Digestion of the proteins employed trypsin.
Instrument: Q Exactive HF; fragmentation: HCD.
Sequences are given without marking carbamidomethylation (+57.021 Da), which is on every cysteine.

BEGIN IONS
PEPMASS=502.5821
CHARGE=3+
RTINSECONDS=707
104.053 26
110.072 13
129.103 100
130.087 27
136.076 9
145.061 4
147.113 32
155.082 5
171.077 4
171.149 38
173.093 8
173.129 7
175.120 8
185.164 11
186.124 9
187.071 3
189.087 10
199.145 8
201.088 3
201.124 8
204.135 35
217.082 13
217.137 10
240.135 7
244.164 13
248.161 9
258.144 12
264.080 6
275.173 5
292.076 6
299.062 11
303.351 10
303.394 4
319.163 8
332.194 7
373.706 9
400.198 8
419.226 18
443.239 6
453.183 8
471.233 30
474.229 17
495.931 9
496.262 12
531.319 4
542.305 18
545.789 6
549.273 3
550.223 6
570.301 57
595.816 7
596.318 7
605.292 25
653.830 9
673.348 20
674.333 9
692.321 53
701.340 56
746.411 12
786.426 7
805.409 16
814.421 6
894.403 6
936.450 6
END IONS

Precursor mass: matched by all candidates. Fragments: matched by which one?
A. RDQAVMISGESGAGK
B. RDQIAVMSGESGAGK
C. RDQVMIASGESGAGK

Choose A, RDQAVMISGESGAGK.

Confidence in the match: confident
Explained peaks:
y1-H2O: 129.103
b5: 570.301
b6: 701.340
y8: 692.321
y2: 204.135
y1: 147.113
b4: 471.233
y1-NH3: 130.087
imm. M: 104.053
y7: 605.292
a6: 673.348
a5: 542.305
y5: 419.226
y9: 805.409
internal ES: 217.082
y3-NH3: 258.144
internal ES-CO: 189.087
y2-H2O: 186.124
b3: 400.198
internal IS: 201.124
y4: 332.194
a7: 786.426
internal IS-CO: 173.129
b7: 814.421
y10: 936.450
a4: 443.239
y3: 275.173
internal SG: 145.061
internal GE: 187.071